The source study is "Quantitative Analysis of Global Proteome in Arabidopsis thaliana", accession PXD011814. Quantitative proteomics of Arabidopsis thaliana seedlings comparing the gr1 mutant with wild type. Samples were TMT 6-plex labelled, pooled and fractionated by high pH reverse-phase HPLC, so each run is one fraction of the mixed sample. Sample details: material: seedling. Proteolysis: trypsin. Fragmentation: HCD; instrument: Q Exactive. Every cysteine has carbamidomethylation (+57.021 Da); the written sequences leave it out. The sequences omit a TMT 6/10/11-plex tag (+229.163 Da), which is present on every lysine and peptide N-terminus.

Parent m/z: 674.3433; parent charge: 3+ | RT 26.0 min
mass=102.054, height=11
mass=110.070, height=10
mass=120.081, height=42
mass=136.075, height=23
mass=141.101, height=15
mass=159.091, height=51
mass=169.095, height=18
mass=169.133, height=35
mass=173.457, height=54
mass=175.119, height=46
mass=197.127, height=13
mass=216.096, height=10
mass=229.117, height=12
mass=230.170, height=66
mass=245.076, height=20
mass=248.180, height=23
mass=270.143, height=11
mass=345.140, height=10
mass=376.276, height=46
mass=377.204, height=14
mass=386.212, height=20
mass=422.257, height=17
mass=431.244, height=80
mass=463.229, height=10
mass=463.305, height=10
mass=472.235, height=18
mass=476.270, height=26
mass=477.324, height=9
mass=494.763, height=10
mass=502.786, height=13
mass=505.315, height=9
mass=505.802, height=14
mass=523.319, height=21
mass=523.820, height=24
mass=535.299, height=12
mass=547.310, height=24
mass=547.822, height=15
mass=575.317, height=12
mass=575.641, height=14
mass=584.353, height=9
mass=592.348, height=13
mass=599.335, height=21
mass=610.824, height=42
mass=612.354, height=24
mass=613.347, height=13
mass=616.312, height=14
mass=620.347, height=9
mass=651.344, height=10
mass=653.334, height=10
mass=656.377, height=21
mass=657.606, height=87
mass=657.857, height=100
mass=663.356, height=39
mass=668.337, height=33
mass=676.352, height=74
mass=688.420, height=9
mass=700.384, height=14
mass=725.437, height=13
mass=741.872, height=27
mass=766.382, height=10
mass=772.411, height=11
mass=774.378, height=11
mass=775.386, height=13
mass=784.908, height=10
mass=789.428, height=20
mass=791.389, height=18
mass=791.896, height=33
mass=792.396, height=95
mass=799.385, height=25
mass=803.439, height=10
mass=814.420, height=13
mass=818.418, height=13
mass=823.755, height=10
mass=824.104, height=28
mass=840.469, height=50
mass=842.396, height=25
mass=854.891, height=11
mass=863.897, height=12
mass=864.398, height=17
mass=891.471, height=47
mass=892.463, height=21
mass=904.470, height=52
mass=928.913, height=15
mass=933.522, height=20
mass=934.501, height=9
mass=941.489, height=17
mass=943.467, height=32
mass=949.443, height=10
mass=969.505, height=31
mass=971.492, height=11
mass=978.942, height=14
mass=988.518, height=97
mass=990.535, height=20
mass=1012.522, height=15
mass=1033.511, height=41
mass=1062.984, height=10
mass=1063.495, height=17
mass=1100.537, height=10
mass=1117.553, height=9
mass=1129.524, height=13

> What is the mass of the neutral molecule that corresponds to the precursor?
A neutral mass of 2020.008 Da follows from (m/z − 1.00728) × 3.

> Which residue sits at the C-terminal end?
It is arginine (R).

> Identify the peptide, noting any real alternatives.
M(ox)VAELDEPVEQNFVR
Reliability: secure, 99%

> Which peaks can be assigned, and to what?
175.119 [y1] | 535.299 [y4] | 663.356 [y5] | 792.396 [y6] | 891.471 [y7] | 988.518 [y8] | 494.763 [y8^2] | 1117.553 [y9] | 377.204 [b1] | 476.270 [b2] | 547.310 [b3] | 676.352 [b4] | 789.428 [b5] | 904.470 [b6] | 1033.511 [b7] | 774.378 [y6-H2O] | 971.492 [y8-NH3] | 1100.537 [y9-NH3] | 612.354 [b4-CH4SO] | 725.437 [b5-CH4SO] | 840.469 [b6-CH4SO] | 969.505 [b7-CH4SO] | 668.337 [prec-H2O^3] | 102.054 [imm. E] | 120.081 [imm. F] | 230.170 [intact tag]

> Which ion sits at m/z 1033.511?
mz=1033.511; ion=b7; description=the first 7 residues (MVAELDE), charge 1+

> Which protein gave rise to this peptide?
Magnesium-chelatase subunit ChlH, chloroplastic (CHLH, Q9FNB0), residues 1107 to 1121 (not unique: other genes encoding it, 1).

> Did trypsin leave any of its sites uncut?
No, none.

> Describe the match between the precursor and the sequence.
Calculation gives m/z 674.3452, hence an error of -2.8 ppm.